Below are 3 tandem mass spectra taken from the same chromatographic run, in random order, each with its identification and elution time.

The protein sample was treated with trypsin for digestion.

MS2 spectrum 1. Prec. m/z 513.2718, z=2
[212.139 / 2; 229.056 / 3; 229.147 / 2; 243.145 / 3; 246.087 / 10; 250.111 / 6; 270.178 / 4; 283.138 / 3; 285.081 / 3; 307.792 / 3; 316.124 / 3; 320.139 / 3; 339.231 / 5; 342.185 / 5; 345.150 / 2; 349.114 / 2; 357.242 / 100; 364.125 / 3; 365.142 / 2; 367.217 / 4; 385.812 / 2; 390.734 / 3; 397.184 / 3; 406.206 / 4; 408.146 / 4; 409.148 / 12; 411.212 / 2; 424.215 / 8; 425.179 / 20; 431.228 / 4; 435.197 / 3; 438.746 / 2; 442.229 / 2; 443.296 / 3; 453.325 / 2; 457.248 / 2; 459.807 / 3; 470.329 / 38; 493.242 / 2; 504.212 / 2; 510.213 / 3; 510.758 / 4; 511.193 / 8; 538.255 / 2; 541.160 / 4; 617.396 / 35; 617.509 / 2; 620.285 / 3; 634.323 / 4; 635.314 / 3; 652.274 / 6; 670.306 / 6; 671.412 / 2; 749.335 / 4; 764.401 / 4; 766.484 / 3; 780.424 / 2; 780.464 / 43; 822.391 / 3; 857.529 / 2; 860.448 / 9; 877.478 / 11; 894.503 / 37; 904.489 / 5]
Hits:
1) MNYFLPLK | high, 95%
Marked peaks: b2 = 246.087, y3 = 357.242, y6(2+) = 390.734, b3 = 409.148, internal NYF = 425.179, y4 = 470.329, y5 = 617.396, b5-17 = 652.274, b6-17 = 749.335, y6 = 780.464, y7-17 = 877.478, y7 = 894.503
Elution time: 56.1 minutes

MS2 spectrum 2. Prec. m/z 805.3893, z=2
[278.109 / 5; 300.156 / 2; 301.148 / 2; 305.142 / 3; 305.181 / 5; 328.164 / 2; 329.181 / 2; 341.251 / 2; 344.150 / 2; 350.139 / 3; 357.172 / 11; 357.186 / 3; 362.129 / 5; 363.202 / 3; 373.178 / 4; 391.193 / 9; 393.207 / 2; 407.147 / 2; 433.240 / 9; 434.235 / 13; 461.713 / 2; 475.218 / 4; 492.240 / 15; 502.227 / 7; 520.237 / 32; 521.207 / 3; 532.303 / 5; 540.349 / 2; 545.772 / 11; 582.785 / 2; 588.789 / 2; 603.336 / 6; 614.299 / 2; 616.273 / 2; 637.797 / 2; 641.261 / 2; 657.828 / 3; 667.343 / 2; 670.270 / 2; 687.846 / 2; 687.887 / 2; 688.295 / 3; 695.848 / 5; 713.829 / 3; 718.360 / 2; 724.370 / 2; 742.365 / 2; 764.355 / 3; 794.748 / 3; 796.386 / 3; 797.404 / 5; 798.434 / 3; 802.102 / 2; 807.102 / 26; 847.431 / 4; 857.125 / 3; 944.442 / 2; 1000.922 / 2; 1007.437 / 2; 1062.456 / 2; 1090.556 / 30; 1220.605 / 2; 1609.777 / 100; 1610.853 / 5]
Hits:
1) YGGLEPFQN(+0.98)AVAGTGK | high, 95%
2) YGGLEPFQ(+0.98)NAVAGTGK | very low, 5%
Marked peaks under the best match: b3 = 278.109, y3 = 305.181, internal VAGT = 329.181, internal GGLE = 357.172, a4 = 363.202, b4-18 = 373.178, b4 = 391.193, y5 = 433.240, a5 = 492.240, b5-18 = 502.227, b5 = 520.237, y6 = 532.303, y11(2+) = 545.772, y7 = 603.336, y13-18(2+) = 657.828, y8 = 718.360, b7 = 764.355, precursor-18(2+) = 796.386, b9 = 1007.437, y11 = 1090.556, precursor = 1609.777
Elution time: 49.8 minutes

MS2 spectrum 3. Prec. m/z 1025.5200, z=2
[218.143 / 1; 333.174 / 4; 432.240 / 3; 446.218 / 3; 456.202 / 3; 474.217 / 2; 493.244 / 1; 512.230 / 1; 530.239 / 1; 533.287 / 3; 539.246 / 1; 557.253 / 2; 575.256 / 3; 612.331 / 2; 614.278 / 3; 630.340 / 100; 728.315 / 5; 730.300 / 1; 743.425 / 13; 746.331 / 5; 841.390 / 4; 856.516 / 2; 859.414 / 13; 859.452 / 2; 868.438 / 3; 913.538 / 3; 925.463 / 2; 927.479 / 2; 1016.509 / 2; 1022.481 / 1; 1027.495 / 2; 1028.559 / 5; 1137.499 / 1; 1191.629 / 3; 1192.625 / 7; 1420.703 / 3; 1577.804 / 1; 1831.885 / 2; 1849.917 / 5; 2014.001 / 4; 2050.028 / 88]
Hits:
1) SIDGTTGNIYDGLIPTVDAK | very high, 99%
Marked peaks: y3 = 333.174, y4 = 432.240, b5-18 = 456.202, b5 = 474.217, y5 = 533.287, b6-18 = 557.253, b6 = 575.256, y6-18 = 612.331, b7-18 = 614.278, y6 = 630.340, b8-18 = 728.315, y7 = 743.425, b8 = 746.331, b9-18 = 841.390, y8 = 856.516, b9 = 859.414, y17-17(2+) = 859.452, y9 = 913.538, y18(2+) = 925.463, precursor-18(2+) = 1016.509, b10 = 1022.481, y10 = 1028.559, b11 = 1137.499, y11 = 1191.629, b14 = 1420.703, y18-18 = 1831.885, y18 = 1849.917, precursor = 2050.028
Elution time: 67.1 minutes